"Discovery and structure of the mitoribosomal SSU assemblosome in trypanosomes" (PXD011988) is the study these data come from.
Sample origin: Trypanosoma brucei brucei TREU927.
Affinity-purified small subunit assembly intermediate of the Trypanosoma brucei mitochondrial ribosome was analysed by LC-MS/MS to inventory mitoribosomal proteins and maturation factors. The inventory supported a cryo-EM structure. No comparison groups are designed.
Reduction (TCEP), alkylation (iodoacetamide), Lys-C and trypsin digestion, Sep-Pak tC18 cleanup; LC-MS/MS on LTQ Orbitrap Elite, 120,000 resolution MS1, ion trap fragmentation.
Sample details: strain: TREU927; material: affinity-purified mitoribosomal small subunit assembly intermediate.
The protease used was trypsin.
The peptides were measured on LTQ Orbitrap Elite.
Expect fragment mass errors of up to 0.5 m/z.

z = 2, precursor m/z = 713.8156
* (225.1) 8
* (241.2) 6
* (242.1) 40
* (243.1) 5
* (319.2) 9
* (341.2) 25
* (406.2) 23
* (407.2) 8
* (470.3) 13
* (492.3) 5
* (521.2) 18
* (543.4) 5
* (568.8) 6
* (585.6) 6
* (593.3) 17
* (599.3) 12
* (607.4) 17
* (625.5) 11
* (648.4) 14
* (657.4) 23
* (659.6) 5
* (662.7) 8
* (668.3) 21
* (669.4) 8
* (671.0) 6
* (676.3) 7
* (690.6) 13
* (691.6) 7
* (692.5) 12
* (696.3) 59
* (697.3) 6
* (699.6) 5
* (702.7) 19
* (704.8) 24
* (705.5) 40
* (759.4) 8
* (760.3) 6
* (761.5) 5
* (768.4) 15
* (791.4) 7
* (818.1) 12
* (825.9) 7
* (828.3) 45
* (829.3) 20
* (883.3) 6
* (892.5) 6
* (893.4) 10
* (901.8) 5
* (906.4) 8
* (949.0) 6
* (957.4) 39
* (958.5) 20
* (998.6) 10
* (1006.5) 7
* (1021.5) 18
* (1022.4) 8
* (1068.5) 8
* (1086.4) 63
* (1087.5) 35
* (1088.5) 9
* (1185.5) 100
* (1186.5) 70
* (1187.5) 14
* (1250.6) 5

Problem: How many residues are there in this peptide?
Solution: It has 12 residues.

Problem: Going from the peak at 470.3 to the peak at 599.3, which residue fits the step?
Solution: A residue mass of 129.0, that of glutamate (E), matches the observed gap of 129.0.

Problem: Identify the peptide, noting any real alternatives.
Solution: LQVEEC[Carbamidomethyl]FDSGSR - high

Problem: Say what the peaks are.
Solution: {"y10": 1185.5, "y10 M+1": 1186.5, "y9": 1086.4, "y7": 828.3, "b2": 242.1, "y8": 957.4, "y9 M+1": 1087.5, "b3": 341.2, "precursor-H2O++": 704.8, "y11++": 657.4, "y4": 406.2, "y6": 668.3, "y7 M+1": 829.3, "y8 M+1": 958.5, "b8": 1021.5, "y5": 521.2, "y10++": 593.3, "y11-H2O++": 648.4, "b4": 470.3, "b5": 599.3, "y3": 319.2, "b7": 906.4, "b2-NH3": 225.1, "y6 M+1": 669.4, "y9-H2O": 1068.5, "b8 M+1": 1022.4, "y4 M+1": 407.2, "b6": 759.4}

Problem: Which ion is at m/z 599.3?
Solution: The peak at m/z 599.3 is the ion b5, which here means the first 5 residues (LQVEE), charge 1+.

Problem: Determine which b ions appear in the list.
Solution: b2, b3, b4, b5, b6, b7 and b8.